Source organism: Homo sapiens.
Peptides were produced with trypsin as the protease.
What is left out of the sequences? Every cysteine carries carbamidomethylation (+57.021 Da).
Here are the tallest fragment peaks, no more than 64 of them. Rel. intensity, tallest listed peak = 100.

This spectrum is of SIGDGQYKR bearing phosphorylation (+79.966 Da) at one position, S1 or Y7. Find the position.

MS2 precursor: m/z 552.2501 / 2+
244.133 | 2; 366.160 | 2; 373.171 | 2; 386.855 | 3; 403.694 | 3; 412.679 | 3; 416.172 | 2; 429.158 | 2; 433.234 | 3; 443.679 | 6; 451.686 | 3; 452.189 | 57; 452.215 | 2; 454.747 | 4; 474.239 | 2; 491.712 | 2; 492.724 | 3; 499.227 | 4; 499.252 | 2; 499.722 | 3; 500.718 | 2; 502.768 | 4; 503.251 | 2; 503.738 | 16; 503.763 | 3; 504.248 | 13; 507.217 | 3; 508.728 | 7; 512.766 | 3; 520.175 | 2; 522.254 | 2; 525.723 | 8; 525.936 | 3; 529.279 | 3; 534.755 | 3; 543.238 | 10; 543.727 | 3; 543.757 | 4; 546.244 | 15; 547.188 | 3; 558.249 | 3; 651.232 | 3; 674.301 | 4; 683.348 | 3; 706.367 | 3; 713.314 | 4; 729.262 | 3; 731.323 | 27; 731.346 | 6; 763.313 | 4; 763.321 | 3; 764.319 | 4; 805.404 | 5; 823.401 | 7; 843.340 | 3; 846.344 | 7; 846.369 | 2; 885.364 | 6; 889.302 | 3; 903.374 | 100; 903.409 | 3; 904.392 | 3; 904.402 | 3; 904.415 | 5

Y7 accounts for y7^2 at 452.189, y5 at 731.323 and y7 at 903.374, which S1 cannot do. It sits on Y7: SIGDGQY(ph)KR.

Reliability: confident, 99%
What each peak is: y7 (903.37) | y7^2 (452.19) | y5 (731.32) | y3 (546.24) | precursor-18^2 (543.24) | y8^2 (508.73) | y6 (846.34) | y7-18 (885.36) | y7-17^2 (443.68) | y4 (674.30) | y8-18^2 (499.72) | b6 (558.25) | precursor-17^2 (543.73) | precursor-98^2 (503.25) | b4 (373.17) | y5^2 (366.16)